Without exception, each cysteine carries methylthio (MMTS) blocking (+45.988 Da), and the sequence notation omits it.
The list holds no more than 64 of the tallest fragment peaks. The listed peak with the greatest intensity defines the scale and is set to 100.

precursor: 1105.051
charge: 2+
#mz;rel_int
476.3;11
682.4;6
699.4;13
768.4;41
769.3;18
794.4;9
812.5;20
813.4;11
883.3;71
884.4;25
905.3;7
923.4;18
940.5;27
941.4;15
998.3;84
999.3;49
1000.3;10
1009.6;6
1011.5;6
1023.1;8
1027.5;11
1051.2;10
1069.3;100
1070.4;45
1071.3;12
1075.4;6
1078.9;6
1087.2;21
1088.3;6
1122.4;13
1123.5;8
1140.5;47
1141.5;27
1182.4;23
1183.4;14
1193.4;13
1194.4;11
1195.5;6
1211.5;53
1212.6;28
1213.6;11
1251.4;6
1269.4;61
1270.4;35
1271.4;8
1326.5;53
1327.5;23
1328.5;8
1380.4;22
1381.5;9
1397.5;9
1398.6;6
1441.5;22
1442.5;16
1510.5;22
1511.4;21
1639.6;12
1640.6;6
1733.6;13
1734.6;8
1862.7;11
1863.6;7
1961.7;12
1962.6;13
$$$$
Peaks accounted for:
476.3 y4
768.4 y6
883.3 y7
998.3 y8
1069.3 y9
1182.4 y10
1269.4 y11
1397.5 y12
1510.5 y13
1639.6 y14
812.5 b7
940.5 b8
1027.5 b9
1140.5 b10
1211.5 b11
1326.5 b12
1441.5 b13
1733.6 b15
1862.7 b16
1961.7 b17
1051.2 y9-H2O
1251.4 y11-H2O
1380.4 y12-NH3
682.4 b6-NH3
794.4 b7-H2O
923.4 b8-NH3
1009.6 b9-H2O
1122.4 b10-H2O
1193.4 b11-H2O
699.4 b6 or y12 2+
769.3 y6 isotope
813.4 b7 isotope
884.4 y7 isotope
941.4 b8 isotope
999.3 y8 isotope
1070.4 y9 isotope
1141.5 b10 isotope
1183.4 y10 isotope
1194.4 b11-H2O isotope
1212.6 b11 isotope
1270.4 y11 isotope
1327.5 b12 isotope
1381.5 y12-NH3 isotope
1398.6 y12 isotope
1442.5 b13 isotope
1511.4 y13 isotope
1640.6 y14 isotope
1734.6 b15 isotope
1863.6 b16 isotope
1962.6 b17 isotope
Interpretation: AKLEQELQSIAN[Deamidated]DYEEVTK 99%
Formula: C95H153N23O37
Intensity explained: 91%
Backbone bonds with an ion: 12 of 18
Protein's organism: Bemisia tabaci
Stretches of unproven order: A1-Q5, Y14-E15, T18-K19

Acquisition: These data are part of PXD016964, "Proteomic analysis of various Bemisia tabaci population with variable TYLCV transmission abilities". The material is from Bemisia tabaci. The proteins were cleaved with trypsin. Analysis was carried out on LTQ Orbitrap Velos. Fragment masses are of low resolution, good to about 0.5 m/z.